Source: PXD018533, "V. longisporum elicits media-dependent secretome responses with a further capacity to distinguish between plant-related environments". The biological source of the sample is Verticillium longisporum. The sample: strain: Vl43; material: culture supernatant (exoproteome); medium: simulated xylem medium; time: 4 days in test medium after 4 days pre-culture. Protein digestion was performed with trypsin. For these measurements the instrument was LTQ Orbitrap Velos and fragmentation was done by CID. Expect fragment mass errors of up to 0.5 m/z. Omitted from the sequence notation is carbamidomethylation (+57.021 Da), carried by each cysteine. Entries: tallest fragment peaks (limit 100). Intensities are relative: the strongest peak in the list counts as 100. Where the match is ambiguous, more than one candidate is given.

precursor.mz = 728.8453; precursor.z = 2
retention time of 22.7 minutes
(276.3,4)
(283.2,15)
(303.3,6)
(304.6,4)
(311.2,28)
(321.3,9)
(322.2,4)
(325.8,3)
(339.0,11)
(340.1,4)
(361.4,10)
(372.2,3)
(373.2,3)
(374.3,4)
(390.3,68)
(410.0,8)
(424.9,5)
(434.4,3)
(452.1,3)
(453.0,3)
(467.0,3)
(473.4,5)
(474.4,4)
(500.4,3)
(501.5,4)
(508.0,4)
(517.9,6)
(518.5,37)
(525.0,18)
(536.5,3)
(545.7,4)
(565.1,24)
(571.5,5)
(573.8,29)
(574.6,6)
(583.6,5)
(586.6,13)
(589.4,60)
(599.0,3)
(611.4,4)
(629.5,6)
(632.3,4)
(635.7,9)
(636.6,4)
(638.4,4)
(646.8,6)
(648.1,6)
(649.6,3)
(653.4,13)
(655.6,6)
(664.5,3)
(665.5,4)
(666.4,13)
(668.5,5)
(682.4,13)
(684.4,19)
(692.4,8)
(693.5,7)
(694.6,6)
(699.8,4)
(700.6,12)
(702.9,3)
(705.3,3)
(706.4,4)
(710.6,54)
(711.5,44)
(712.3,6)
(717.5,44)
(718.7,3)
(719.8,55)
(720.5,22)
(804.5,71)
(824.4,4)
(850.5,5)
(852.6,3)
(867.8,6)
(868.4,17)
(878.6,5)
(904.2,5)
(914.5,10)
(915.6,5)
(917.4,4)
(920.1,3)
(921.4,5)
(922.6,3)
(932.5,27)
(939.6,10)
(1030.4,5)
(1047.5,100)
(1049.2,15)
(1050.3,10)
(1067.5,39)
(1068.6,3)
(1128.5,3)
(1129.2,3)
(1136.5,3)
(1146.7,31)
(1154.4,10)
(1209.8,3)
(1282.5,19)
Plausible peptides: {"FYVDQSQAQSQR": "99%"}
Mods: none; Formula: C62H93N19O22; Monoisotopic mass: 1455.6743 Da; Error: +1.2 ppm; Intensity explained: 56%; Cleavages seen: 10 of 11; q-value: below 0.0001; Measured neutral mass: 1455.676 Da; Order taken from the database: F1-Y2
Marked peaks:
- 283.2: a2+
- 303.3: y2+
- 311.2: b2+
- 372.2: y3-H2O+
- 373.2: y3-NH3+
- 390.3: y3+
- 500.4: y4-H2O+
- 518.5: y4+
- 573.8: y10++
- 589.4: y5+
- 653.4: b5+
- 717.5: y6+
- 719.8: p-H2O++
- 804.5: y7+
- 850.5: b7-H2O+
- 868.4: b7+
- 914.5: y8-H2O+
- 921.4: b8-H2O+
- 932.5: y8+
- 939.6: b8+
- 1047.5: y9+
- 1067.5: b9+
- 1068.6: b9+ M+1
- 1136.5: b10-H2O+
- 1146.7: y10+
- 1282.5: b11+